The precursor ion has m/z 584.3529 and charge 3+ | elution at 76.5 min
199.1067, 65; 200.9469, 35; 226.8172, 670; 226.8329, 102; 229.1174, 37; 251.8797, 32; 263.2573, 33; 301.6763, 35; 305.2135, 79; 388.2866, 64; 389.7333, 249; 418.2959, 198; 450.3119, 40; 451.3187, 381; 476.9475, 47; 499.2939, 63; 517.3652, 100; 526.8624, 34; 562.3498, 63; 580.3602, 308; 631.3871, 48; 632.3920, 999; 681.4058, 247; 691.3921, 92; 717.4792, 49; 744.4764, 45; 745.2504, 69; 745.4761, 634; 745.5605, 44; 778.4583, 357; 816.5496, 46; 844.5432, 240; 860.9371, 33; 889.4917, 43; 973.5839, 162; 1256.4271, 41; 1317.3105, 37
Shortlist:
* [+304.2071]-LVDIVEPTEK[+304.2071] | 99%
Modifications: a TMTpro tag on the N-terminus and a TMTpro tag on K10
Chemical formula: C67[13C]14H137N13[15N]4O24
Monoisotopic mass: 1750.0373 Da
Mass error: -0.3 ppm
Share of listed intensity explained: 73%
Order not fixed by the main ion series: none
Marked peaks: int(PT) = 199.1067, int(DI) = 229.1174, intact tag = 305.2135, y4²⁺ = 389.7333, b1 = 418.2959, y1 = 451.3187, b2 = 517.3652, y2-H2O = 562.3498, y2 = 580.3602, b3 = 632.3920, y3 = 681.4058, a4 = 717.4792, b4 = 745.4761, y4 = 778.4583, a5 = 816.5496, b5 = 844.5432, y5-H2O = 889.4917, b6 = 973.5839

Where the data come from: Enzyme: trypsin. What were the spectra measured on? Orbitrap Fusion Lumos.